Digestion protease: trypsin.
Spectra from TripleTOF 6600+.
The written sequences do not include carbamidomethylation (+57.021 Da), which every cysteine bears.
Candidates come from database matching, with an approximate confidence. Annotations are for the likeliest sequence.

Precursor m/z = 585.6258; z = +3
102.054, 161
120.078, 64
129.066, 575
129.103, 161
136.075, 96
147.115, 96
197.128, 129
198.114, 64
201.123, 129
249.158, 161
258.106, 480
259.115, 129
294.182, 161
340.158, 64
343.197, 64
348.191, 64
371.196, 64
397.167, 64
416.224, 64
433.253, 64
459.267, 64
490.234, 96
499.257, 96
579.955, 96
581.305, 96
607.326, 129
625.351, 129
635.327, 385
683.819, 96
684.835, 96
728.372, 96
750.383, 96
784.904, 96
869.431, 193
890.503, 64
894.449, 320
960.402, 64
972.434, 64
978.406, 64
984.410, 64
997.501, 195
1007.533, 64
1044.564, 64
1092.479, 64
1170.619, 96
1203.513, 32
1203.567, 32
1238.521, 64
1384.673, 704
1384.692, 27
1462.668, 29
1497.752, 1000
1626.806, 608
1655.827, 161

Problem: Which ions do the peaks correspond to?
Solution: 102.054: imm(E); 129.066: b2; 129.103: y1-H2O; 147.115: y1; 258.106: b3; 294.182: y2; 343.197: a4; 371.196: b4; 499.257: y8++; 579.955: precursor-NH3+++; 635.327: y11++; 869.431: y7; 984.410: b10-NH3; 997.501: y8; 1384.673: y12; 1497.752: y13; 1626.806: y14

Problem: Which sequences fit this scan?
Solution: GAEIDGSKQDEFALFK
Confidence in the match: 99%

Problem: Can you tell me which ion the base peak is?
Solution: The identity of the m/z 1497.752 peak is y13: the last 13 residues (IDGSKQDEFALFK), charge 1+.

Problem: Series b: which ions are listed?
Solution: b2, b3 and b4.